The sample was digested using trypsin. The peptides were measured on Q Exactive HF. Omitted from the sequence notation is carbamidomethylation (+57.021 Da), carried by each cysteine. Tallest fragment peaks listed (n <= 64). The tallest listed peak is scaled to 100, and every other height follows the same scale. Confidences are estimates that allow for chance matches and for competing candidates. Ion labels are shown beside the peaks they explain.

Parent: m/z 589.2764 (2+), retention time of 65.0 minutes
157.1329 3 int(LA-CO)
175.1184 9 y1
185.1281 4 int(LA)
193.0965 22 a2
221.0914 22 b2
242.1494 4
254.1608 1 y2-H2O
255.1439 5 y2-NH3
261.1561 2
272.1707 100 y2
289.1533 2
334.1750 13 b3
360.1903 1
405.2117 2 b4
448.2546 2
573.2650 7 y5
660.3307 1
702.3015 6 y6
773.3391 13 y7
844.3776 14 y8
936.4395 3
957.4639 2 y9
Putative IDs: {"GYLAAEGEDPR": 0.99}
Chemical formula: C50H76N14O19 | Theoretical neutral mass: 1176.5411 Da | Mass error: -2.4 ppm | Matched intensity: 94% | Observed mass: 1176.538 Da | Cleavage: one end was not made by the enzyme